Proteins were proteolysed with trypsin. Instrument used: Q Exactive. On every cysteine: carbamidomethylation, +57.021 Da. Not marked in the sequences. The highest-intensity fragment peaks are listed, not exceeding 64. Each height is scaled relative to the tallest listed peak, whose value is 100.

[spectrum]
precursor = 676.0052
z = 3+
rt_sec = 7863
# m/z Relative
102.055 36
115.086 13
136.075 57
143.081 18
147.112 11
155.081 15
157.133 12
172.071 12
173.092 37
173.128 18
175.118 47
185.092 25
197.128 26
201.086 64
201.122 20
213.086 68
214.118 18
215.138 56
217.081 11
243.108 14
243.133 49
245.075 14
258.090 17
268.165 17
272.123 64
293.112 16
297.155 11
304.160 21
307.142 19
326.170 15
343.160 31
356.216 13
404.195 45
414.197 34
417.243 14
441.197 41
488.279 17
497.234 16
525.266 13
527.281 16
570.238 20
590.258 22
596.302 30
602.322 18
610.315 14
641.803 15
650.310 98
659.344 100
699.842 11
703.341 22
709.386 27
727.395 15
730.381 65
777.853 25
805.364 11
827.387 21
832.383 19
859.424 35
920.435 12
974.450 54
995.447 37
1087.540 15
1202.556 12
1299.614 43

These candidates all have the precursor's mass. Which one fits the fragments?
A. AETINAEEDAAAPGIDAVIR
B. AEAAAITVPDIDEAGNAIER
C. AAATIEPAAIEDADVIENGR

Option B. Matched ions (b and y): 2 for A, 20 for B and 3 for C.

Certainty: secure
Explained peaks:
* 102.055 = imm E
* 115.086 = int AA-CO
* 143.081 = int AA
* 172.071 = int GN
* 173.092 = a2
* 173.128 = int TV-CO
* 175.118 = y1
* 185.092 = int PD-CO
* 197.128 = int VP
* 201.086 = b2
* 201.122 = int TV
* 213.086 = int PD
* 214.118 = int AAA
* 215.138 = int IT
* 217.081 = int DE-CO
* 243.108 = int AGN
* 245.075 = int DE
* 272.123 = b3
* 304.160 = y2
* 326.170 = int PDI
* 343.160 = b4
* 414.197 = b5
* 417.243 = y3
* 441.197 = int PDID
* 488.279 = y4
* 527.281 = b6
* 570.238 = int PDIDE
* 602.322 = y5
* 610.315 = b7-H2O
* 641.803 = y12-NH3²⁺
* 650.310 = y12²⁺
* 659.344 = y6
* 699.842 = y13²⁺
* 709.386 = b8-H2O
* 727.395 = b8
* 730.381 = y7
* 859.424 = y8
* 974.450 = y9
* 1087.540 = y10
* 1202.556 = y11
* 1299.614 = y12
Likely interfering peptide: ELIYELGEPCK/2 at m/z 675.83, with y1 147.112, b2 243.133, y2 307.142, b3 356.216, y3 404.195, y5 590.258, y6 703.341, y7 832.383, y8 995.447